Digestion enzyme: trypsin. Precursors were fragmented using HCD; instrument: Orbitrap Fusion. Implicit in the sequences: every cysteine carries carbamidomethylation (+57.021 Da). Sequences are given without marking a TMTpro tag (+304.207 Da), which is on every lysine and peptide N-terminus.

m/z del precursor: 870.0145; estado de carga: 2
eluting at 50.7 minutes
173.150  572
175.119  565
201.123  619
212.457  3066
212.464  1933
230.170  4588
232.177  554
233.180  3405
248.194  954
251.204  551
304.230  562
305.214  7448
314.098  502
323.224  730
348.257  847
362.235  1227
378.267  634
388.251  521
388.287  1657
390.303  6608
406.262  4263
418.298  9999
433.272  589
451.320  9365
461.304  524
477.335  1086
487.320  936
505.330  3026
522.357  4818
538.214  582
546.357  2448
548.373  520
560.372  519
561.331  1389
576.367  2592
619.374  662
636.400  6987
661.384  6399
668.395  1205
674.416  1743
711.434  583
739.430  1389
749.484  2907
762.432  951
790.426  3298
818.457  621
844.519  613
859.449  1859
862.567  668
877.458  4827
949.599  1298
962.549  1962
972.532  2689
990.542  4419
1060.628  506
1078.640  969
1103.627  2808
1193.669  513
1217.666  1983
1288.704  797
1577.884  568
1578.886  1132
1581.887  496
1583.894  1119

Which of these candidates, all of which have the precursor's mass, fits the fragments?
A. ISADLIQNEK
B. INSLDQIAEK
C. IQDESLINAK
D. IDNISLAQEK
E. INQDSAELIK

C fits best. Matching b and y ions: 5 for A, 4 for B, 17 for C, 3 for D and 3 for E.

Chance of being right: 99%
Peak identities: y1 +K 451.320; y2 +A 522.357; y3 +N 636.400; y4 +I 749.484; y5 +L 862.567; y6 +S 949.599; y7 +E 1078.640; y8 +D 1193.669; b1 +I 418.298; b2 +Q 546.357; b3 +D 661.384; b4 +E 790.426; b5 +S 877.458; b6 +L 990.542; b7 +I 1103.627; b8 +N 1217.666; b9 +A 1288.704; y2-NH3 505.330; y3-NH3 619.374; y7-H2O 1060.628; b5-H2O 859.449; b6-H2O 972.532; a1 390.303; a4 762.432; a6 962.549; internal SL 201.123; intact tag 305.214